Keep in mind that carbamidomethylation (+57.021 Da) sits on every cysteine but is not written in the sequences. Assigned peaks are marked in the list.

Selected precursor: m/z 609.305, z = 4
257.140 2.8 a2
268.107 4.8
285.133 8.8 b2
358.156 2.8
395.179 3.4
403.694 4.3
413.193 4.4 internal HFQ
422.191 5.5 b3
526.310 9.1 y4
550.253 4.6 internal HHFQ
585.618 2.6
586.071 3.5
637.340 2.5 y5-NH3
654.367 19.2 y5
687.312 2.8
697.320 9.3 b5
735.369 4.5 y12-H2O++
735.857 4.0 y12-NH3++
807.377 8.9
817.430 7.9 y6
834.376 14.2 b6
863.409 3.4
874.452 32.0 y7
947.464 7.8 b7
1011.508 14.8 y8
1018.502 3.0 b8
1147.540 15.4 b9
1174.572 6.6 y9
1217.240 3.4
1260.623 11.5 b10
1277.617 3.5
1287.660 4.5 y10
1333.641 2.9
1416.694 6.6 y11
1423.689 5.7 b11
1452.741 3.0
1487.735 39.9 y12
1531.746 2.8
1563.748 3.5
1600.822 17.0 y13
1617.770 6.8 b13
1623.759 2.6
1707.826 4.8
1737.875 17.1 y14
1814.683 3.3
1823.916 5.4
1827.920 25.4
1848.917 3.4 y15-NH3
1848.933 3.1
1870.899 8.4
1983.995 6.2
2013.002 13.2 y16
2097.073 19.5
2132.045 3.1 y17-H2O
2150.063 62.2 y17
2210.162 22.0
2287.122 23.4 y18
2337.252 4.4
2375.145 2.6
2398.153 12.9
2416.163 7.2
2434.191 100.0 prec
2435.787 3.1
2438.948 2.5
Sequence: FHHFQHLAELYHGYQTIHR [0.99]
Mods: none; Molecular formula: C114H156N34O27; Calculated mass: 2433.1879 Da; Bond coverage: 14 of 18; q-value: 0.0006; Protein: Intraflagellar transport protein 122 homolog (Ift122, Q6NWV3); Protein positions: 883-901; Organism: Mus musculus

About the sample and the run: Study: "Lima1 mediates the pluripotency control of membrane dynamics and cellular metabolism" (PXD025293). Sampled organism(s): Mus musculus. Recorded for this sample: treatment: proximity-dependent biotinylation of Lima1 interactors; extract: anti-biotin antibody enrichment of biotinylated peptides. Cleaved with trypsin. The data come from timsTOF Pro. Note that fragments of known charge are reported as if singly charged.